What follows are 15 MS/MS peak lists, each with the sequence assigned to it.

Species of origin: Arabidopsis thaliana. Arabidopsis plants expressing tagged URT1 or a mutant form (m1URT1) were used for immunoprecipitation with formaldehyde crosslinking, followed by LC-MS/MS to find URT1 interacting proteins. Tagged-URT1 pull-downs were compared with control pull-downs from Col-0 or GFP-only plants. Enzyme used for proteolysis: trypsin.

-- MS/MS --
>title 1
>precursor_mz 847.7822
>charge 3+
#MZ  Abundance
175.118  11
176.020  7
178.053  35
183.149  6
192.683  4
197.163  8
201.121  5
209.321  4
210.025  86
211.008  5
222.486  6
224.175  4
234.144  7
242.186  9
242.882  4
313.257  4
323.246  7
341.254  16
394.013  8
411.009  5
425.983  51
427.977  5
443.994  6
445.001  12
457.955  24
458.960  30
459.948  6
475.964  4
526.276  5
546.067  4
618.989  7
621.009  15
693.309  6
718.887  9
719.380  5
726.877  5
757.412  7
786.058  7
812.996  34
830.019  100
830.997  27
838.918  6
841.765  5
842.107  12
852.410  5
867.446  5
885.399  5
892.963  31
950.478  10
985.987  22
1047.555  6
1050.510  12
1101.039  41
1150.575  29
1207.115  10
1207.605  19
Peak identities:
175.118	y1
718.887	y12++
892.963	y15++
950.478	y16++
985.987	y17++
1050.510	y18++
1101.039	y19++
1150.575	y20++
1207.115	y21++
242.186	b2
341.254	b3
757.412	b7
726.877	b13++
224.175	b2-H2O
323.246	b3-H2O
313.257	a3
841.765	prec-H2O+++
842.107	prec-NH3+++
Best candidate: KLVTEADGYQPHLIAPEQGYRR [90%]
Elemental formula: C113H177N33O34; Share of listed intensity explained: 30%; Measured neutral mass: 2540.325 Da

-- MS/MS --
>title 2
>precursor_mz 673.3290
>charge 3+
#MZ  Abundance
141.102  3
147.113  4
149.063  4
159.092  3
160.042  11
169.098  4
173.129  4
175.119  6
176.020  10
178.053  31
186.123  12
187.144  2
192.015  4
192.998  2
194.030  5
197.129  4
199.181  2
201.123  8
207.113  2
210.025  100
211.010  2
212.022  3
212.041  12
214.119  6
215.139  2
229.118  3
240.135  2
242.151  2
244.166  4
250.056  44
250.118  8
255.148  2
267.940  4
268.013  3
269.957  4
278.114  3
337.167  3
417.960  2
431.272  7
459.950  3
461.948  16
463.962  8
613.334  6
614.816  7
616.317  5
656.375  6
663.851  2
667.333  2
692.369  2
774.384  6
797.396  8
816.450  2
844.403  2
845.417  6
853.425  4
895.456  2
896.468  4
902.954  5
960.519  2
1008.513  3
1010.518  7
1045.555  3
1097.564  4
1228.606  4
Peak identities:
175.119	y1
337.167	y6++
774.384	y7
845.417	y8
797.396	b7
896.468	b8
1010.518	b9
616.317	b6-H2O
667.333	prec-H2O+++
Best candidate: RSLGYGYVNYATPQDASR [90%]
Elemental formula: C88H132N26O29; Share of listed intensity explained: 10%; Measured neutral mass: 2016.965 Da

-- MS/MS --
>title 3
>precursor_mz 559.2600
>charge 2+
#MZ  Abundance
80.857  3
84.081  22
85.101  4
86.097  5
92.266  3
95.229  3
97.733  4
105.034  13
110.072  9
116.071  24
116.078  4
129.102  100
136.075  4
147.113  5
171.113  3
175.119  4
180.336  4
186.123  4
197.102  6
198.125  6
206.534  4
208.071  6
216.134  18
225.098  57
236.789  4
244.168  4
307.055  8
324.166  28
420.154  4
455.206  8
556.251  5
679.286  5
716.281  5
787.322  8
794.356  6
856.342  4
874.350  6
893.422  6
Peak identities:
116.071	y1
244.168	y2
794.356	y7
893.422	y8
225.098	b2
324.166	b3
455.206	b4
556.251	b5
716.281	b6
787.322	b7
874.350	b8
856.342	b8-H2O
197.102	a2
198.125	internal-SK-H2O
216.134	internal-SK
420.154	internal-TC(cam)AS
84.081	K-NH3 immonium
110.072	H immonium
Best candidate: SHVMTC(cam)ASKP [99%]
Elemental formula: C45H76N14O15S2; Share of listed intensity explained: 54%; Species: Arabidopsis thaliana; Measured neutral mass: 1116.505 Da

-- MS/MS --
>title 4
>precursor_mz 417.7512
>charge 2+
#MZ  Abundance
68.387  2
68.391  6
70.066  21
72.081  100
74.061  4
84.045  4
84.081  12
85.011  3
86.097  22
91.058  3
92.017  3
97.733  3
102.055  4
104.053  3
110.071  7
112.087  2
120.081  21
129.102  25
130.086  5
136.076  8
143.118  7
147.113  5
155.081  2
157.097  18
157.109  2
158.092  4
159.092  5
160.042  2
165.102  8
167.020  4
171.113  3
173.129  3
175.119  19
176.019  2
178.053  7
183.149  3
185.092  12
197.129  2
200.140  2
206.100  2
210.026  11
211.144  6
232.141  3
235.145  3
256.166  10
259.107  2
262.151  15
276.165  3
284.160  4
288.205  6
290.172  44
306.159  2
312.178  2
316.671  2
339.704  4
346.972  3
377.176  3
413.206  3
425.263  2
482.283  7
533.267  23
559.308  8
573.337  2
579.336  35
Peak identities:
175.119	y1
312.178	y2
425.263	y3
482.283	y4
579.336	y5
290.172	y5++
339.704	y6++
157.097	b2
256.166	b3
157.109	y1-H2O
158.092	y1-NH3
129.102	a2
143.118	internal-GL-CO
155.081	internal-PG
171.113	internal-GL
197.129	internal-VP
70.066	P immonium
72.081	V immonium
86.097	L/I immonium
110.071	H immonium
112.087	R-NH3 immonium
Best candidate: GVVPGLHR [99%]
Elemental formula: C37H63N13O9; Share of listed intensity explained: 59%; Species: Arabidopsis thaliana; Measured neutral mass: 833.488 Da

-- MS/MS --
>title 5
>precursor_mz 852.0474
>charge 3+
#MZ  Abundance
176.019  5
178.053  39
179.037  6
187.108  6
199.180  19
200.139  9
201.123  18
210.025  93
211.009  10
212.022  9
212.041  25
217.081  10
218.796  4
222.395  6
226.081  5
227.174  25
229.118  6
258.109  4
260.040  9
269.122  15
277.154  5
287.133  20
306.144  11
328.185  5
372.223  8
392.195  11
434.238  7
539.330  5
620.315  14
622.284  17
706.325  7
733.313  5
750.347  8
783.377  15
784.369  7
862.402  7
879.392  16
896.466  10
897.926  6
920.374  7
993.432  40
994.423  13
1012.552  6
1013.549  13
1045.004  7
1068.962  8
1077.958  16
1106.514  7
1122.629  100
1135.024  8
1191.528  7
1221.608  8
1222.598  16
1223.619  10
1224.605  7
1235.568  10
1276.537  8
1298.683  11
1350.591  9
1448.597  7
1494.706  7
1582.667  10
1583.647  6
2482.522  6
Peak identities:
392.195	y3
622.284	y5
750.347	y6
879.392	y7
993.432	y8
1106.514	y9
1235.568	y10
1350.591	y11
1582.667	y13
1077.958	y18++
1191.528	y20++
287.133	b3
1448.597	b13
733.313	y6-NH3
1068.962	y18-H2O++
269.122	b3-H2O
Best candidate: ATNIDDVDKTMDEINEQTENMK [99%]
Elemental formula: C102H168N28O44S2; Share of listed intensity explained: 24%; Measured neutral mass: 2553.120 Da

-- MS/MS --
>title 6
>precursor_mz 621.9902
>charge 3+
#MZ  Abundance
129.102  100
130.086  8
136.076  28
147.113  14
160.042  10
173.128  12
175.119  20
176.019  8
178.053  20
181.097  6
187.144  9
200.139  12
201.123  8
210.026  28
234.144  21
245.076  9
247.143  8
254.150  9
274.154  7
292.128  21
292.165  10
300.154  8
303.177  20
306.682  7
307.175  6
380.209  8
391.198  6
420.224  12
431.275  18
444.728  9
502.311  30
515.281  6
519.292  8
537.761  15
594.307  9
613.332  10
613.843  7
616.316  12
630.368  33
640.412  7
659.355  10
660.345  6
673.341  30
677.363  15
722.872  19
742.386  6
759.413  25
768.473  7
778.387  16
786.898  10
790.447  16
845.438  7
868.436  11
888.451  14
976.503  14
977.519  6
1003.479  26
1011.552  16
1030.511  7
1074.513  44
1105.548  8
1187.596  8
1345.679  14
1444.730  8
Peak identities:
175.119	y1
303.177	y2
431.275	y3
502.311	y4
630.368	y5
759.413	y6
380.209	y6++
888.451	y7
444.728	y7++
1003.479	y8
1074.513	y9
537.761	y9++
1187.596	y10
594.307	y10++
1345.679	y12
673.341	y12++
1444.730	y13
722.872	y13++
786.898	y14++
868.436	y15++
292.165	b2
420.224	b3
519.292	b4
677.363	b6
790.447	b7
976.503	b9
1105.548	b10
845.438	b15++
613.332	y5-NH3
307.175	y5-NH3++
742.386	y6-NH3
778.387	y14-NH3++
274.154	b2-H2O
659.355	b6-H2O
660.345	b6-NH3
616.316	prec-NH3+++
200.139	internal-AK
245.076	internal-DE
292.128	internal-YQ
300.154	internal-IAD
391.198	internal-YQV
136.076	Y immonium
Best candidate: KYQVGTIADEEQAKQR [99%]
Elemental formula: C79H130N24O28; Share of listed intensity explained: 66%; Measured neutral mass: 1862.949 Da

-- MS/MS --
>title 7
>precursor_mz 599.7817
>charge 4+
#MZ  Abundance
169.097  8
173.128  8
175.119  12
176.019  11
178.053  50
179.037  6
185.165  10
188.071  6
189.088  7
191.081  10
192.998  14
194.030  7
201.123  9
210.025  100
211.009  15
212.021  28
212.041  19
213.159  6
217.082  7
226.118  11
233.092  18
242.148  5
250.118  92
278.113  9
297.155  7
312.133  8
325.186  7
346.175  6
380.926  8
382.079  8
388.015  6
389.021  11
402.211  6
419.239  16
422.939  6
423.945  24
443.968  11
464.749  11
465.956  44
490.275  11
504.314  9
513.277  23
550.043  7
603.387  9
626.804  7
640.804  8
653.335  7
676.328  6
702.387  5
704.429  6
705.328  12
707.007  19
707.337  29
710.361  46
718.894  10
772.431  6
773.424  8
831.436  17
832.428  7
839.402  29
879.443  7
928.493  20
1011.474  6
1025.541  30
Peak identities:
175.119	y1
419.239	y3
490.275	y4
653.335	y5
710.361	y6
839.402	y7
1011.474	y17++
707.007	y18+++
278.113	b2
402.211	y3-NH3
250.118	a2
707.337	y18+++ 13C
Best candidate: NYPDDKFRPEASHEGYAPFR [90%]
Elemental formula: C108H150N30O33; Share of listed intensity explained: 29%; Measured neutral mass: 2395.098 Da

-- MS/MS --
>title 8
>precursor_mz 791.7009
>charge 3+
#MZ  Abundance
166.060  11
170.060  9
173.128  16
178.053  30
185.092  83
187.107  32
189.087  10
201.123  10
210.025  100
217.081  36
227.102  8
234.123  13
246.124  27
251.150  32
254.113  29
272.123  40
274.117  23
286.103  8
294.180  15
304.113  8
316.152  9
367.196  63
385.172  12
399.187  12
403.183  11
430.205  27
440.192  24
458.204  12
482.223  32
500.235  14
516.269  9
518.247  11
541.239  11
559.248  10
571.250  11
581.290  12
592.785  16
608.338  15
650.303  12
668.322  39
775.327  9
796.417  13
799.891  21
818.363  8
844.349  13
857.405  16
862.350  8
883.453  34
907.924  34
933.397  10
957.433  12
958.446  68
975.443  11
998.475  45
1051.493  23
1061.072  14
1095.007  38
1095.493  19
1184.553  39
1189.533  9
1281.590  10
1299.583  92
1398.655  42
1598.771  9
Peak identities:
367.196	y3
482.223	y4
581.290	y5
668.322	y6
796.417	y7
883.453	y8
998.475	y9
1184.553	y10
592.785	y10++
1299.583	y11
650.303	y11++
1398.655	y12
1598.771	y14
799.891	y14++
857.405	y15++
907.924	y16++
958.446	y17++
1051.493	y18++
1095.007	y19++
185.092	b2
272.123	b3
458.204	b4
559.248	b5
775.327	b7
862.350	b8
975.443	b9
1189.533	b11
1281.590	y11-H2O
254.113	b3-H2O
440.192	b4-H2O
541.239	b5-H2O
844.349	b8-H2O
957.433	b9-H2O
430.205	a4
173.128	internal-SL-CO
187.107	internal-SV
189.087	internal-TD-CO
201.123	internal-SL
217.081	internal-TD
246.124	internal-SW-CO
274.117	internal-SW
286.103	internal-TDS-H2O
304.113	internal-TDS
316.152	internal-DSL
Best candidate: SPSWTTDSLVDWDSKSVDGYK [99%]
Elemental formula: C105H153N25O38; Share of listed intensity explained: 76%; Species: Arabidopsis thaliana; Measured neutral mass: 2372.081 Da

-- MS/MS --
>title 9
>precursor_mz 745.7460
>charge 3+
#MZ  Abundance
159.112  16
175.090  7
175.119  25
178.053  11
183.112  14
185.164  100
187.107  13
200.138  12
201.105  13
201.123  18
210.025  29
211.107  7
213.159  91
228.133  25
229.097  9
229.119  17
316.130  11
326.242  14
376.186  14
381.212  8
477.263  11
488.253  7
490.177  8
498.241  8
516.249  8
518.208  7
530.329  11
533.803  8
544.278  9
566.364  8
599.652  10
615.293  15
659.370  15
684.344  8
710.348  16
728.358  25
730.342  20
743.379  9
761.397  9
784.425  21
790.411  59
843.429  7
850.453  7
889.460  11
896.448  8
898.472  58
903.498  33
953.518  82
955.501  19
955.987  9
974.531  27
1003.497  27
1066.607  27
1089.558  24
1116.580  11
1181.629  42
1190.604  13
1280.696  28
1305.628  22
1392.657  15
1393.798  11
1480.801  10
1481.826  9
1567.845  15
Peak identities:
175.119	y1
615.293	y4
743.379	y5
953.518	y7
477.263	y7++
1066.607	y8
533.803	y8++
1181.629	y9
1280.696	y10
1393.798	y11
1480.801	y12
1567.845	y13
784.425	y13++
898.472	y15++
955.501	y16++
213.159	b2
326.242	b3
889.460	y15-H2O++
185.164	a2
183.112	internal-SL-H2O
200.138	internal-LN-CO
201.123	internal-SL
228.133	internal-LN
229.119	internal-DI
316.130	internal-PMS
516.249	internal-PMSSL
Best candidate: IVLNPMSSLVDIPLKNYYR [99%]
Elemental formula: C103H167N25O28S; Share of listed intensity explained: 56%; Measured neutral mass: 2234.216 Da

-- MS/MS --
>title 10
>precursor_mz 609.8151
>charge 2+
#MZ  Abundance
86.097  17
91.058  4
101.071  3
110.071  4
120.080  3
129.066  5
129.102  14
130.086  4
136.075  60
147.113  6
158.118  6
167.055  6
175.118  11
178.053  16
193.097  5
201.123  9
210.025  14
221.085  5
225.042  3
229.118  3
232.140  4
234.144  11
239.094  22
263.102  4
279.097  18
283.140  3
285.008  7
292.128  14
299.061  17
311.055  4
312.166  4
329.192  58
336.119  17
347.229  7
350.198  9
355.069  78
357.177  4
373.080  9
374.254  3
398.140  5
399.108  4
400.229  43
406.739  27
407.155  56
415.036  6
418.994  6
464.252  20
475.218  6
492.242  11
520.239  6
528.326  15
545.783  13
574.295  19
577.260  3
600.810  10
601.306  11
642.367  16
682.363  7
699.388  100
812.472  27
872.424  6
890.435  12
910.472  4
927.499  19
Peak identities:
175.118	y1
232.140	y2
329.192	y3
400.229	y4
528.326	y5
642.367	y6
699.388	y7
350.198	y7++
812.472	y8
406.739	y8++
927.499	y9
464.252	y9++
545.783	y10++
574.295	y11++
129.066	b2
292.128	b3
407.155	b4
520.239	b5
577.260	b6
890.435	b9
312.166	y3-NH3
682.363	y7-NH3
910.472	y9-NH3
872.424	b9-H2O
101.071	a2
492.242	a5
600.810	prec-H2O++
601.306	prec-NH3++
201.123	internal-DI-CO
229.118	internal-DI
279.097	internal-YD
336.119	internal-GYD
86.097	L/I immonium
136.075	Y immonium
Best candidate: AGYDIGNKAPGR [99%]
Elemental formula: C52H83N17O17; Share of listed intensity explained: 70%; Measured neutral mass: 1217.616 Da

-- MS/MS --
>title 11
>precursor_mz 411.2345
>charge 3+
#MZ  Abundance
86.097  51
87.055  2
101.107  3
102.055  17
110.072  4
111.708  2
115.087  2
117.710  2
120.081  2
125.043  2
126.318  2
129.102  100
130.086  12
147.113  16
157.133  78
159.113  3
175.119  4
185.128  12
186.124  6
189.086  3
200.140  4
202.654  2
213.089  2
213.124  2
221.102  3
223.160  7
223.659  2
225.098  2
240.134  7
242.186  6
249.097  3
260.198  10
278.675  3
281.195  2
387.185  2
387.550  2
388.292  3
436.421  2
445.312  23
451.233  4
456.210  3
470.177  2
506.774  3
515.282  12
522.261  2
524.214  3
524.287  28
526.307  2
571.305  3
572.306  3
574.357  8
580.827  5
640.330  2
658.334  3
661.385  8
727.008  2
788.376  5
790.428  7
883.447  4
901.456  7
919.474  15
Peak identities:
147.113	y1
260.198	y2
388.292	y3
445.312	y4
223.160	y4++
574.357	y5
661.385	y6
790.428	y7
919.474	y8
524.287	y9++
580.827	y10++
185.128	b2
571.305	b5
658.334	b6
129.102	y1-H2O
130.086	y1-NH3
242.186	y2-H2O
278.675	y5-H2O++
901.456	y8-H2O
451.233	y8-H2O++
515.282	y9-H2O++
572.306	y10-NH3++
213.124	b4-NH3++
640.330	b6-H2O
157.133	a2
186.124	internal-GK
387.185	internal-KEE
86.097	L/I immonium
101.107	K immonium
102.055	E immonium
223.659	y4++ 13C
Best candidate: AIKEESEGKLK [99%]
Elemental formula: C53H94N14O19; Share of listed intensity explained: 85%; Measured neutral mass: 1230.682 Da

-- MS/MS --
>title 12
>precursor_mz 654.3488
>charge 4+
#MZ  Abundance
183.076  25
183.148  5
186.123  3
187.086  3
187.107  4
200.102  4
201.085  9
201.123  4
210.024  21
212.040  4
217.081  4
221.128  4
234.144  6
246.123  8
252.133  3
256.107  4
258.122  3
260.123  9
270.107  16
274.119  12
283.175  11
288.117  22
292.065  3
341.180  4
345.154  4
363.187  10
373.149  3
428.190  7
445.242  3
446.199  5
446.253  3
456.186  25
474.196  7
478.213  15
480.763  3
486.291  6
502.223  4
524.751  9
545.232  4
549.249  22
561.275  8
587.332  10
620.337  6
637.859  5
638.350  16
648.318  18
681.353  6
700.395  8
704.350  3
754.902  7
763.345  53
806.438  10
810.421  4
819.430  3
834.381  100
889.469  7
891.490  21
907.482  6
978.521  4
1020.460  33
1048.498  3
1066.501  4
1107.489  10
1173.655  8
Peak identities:
234.144	y2
681.353	y7
891.490	y9
446.253	y9++
1173.655	y12
587.332	y12++
637.859	y13++
754.902	y15++
341.180	b3
638.350	b6
806.438	b8
907.482	b9
978.521	b10
187.107	y4-NH3++
810.421	y16-NH3++
620.337	b6-H2O
889.469	b9-H2O
445.242	b9-H2O++
480.763	b10-H2O++
Best candidate: KPDPLSPATAQSFTPGKPISGFGVSK [90%]
Elemental formula: C119H188N30O36; Share of listed intensity explained: 20%; Measured neutral mass: 2613.366 Da

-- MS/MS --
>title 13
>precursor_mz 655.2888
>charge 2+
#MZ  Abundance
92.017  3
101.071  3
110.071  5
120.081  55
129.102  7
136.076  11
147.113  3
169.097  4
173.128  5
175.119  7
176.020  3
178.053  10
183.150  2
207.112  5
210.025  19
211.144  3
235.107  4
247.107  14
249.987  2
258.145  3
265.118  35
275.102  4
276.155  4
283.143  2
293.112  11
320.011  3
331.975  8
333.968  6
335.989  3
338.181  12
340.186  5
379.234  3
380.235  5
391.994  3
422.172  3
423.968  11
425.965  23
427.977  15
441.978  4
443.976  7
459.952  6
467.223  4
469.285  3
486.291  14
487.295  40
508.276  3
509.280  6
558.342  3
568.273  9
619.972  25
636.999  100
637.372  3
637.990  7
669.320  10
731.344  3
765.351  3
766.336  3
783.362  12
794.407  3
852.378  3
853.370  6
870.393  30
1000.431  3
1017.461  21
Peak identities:
175.119	y1
338.181	y2
467.223	y3
568.273	y4
669.320	y5
783.362	y6
870.393	y7
1017.461	y8
293.112	b2
765.351	y6-H2O
766.336	y6-NH3
852.378	y7-H2O
853.370	y7-NH3
1000.431	y8-NH3
275.102	b2-H2O
422.172	b3-H2O
265.118	a2
120.081	F immonium
136.076	Y immonium
Best candidate: EYFSNTTEYR [99%]
Elemental formula: C58H80N14O21; Share of listed intensity explained: 37%; Measured neutral mass: 1308.563 Da

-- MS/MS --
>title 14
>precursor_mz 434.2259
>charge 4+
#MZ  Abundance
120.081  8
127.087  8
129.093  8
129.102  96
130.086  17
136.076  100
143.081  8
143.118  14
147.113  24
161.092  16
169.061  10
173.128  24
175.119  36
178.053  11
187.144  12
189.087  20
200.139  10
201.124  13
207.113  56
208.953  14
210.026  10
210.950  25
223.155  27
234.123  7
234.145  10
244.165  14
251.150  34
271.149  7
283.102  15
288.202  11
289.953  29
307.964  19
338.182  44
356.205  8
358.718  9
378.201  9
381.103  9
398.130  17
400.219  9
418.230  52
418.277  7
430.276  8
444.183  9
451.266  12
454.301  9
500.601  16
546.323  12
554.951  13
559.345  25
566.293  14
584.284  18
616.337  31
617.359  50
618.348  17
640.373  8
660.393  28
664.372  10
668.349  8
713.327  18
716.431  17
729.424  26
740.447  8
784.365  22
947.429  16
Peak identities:
147.113	y1
234.145	y2
161.092	y3++
418.230	y4
546.323	y5
617.359	y6
716.431	y7
358.718	y7++
378.201	y11+++
500.601	y14+++
554.951	y15+++
947.429	b8
129.102	y1-H2O
130.086	y1-NH3
400.219	y4-H2O
584.284	b5-H2O
207.113	a2
136.076	Y immonium
Best candidate: AYNRPSEEAVAKPSSK [99%]
Elemental formula: C74H120N22O26; Share of listed intensity explained: 42%; Measured neutral mass: 1732.874 Da

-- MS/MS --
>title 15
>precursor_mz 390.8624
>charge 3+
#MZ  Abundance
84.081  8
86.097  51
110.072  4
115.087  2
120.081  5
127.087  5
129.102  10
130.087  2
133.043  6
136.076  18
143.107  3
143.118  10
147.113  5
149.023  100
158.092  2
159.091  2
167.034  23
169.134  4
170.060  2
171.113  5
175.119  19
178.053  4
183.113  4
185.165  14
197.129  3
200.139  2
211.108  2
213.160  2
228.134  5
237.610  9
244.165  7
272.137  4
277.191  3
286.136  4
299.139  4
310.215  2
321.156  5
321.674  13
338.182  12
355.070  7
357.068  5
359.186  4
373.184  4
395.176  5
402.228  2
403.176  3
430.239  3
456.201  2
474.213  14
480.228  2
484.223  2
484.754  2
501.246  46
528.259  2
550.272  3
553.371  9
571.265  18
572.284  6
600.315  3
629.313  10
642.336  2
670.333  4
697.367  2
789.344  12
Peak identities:
175.119	y1
338.182	y2
501.246	y3
600.315	y4
697.367	y5
484.754	y7++
550.272	y8++
359.186	b3
474.213	b4
237.610	b4++
571.265	b5
286.136	b5++
670.333	b6
158.092	y1-NH3
321.156	y2-NH3
484.223	y3-NH3
456.201	b4-H2O
642.336	a6
403.176	internal-MRD
136.076	Y immonium
Best candidate: AMRDPVYYR [99%]
Elemental formula: C52H79N15O14S; Share of listed intensity explained: 31%; Measured neutral mass: 1169.565 Da